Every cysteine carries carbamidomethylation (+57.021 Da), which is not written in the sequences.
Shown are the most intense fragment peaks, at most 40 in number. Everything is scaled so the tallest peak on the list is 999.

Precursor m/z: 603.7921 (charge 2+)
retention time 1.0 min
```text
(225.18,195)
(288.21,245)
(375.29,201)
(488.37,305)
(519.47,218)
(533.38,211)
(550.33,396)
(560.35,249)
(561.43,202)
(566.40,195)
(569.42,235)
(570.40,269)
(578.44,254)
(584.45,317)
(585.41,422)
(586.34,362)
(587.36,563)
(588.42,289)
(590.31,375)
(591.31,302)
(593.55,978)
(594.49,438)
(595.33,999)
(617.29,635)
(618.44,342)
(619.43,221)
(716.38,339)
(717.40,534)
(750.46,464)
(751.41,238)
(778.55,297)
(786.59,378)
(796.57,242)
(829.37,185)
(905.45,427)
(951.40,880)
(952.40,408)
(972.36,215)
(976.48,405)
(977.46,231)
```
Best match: WDGMLASLDAK (probable, 90%)
Molecular formula: C53H83N13O17S
Theoretical neutral mass: 1205.5751 Da
Error: -4.5 ppm
Intensity explained: 8%
Cleavages seen: 3 of 10
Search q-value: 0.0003
Measured neutral mass: 1205.570 Da
Fragment assignments: [(533.38, "y5"), (717.40, "y7"), (905.45, "y9")]

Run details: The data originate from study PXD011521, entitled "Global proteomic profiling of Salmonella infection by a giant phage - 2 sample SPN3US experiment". enzyme=trypsin. Spectra were acquired on LTQ Orbitrap Velos. Fragment masses are of low resolution, good to about 0.5 m/z.